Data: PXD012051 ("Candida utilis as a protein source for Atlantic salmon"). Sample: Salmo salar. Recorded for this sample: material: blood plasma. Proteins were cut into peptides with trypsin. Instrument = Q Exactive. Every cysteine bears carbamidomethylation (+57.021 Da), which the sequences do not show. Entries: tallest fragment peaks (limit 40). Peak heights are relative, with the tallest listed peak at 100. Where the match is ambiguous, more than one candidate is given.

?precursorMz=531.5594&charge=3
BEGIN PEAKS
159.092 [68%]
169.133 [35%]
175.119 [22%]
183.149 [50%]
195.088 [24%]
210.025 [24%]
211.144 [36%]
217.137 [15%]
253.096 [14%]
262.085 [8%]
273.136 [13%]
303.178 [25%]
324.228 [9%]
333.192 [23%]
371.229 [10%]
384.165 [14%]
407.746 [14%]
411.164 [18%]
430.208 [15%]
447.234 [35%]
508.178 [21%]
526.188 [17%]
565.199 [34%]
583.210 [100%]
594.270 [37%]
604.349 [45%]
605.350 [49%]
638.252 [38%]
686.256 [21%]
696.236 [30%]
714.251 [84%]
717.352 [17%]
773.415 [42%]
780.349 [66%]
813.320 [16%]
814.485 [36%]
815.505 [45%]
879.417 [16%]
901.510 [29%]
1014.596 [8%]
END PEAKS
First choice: HGTDDGMVWM(+15.99)NWK (very strong)
Chemical formula: C69H97N19O21S2
Theoretical neutral mass: 1591.6548 Da
Mass error: +1.0 ppm
Share of listed intensity explained: 52%
Cleavages seen: 9 of 12
Order not fixed by the main ion series: H1-G2, T3-D4, W12-K13
Annotated peaks:
| m/z | ion |
|---|---|
| 333.19 | y(2) |
| 447.23 | y(3) |
| 594.27 | y(4) |
| 780.35 | y(5) |
| 879.42 | y(6) |
| 195.09 | b(2) |
| 411.16 | b(4) |
| 526.19 | b(5) |
| 583.21 | b(6) |
| 714.25 | b(7) |
| 813.32 | b(8) |
| 430.21 | y(3)-NH3 |
| 508.18 | b(5)-H2O |
| 565.20 | b(6)-H2O |
| 696.24 | b(7)-H2O |
| 686.26 | a(7) |
| 262.09 | int(M(+15.99)N) |
| 159.09 | W immonium |
Probably co-isolated: KLEPLIKEIVEQR (3+), giving y(1) 175.12, y(2) 303.18, b(3) 371.23, y(6) 773.42, y(7) 901.51, y(8) 1014.60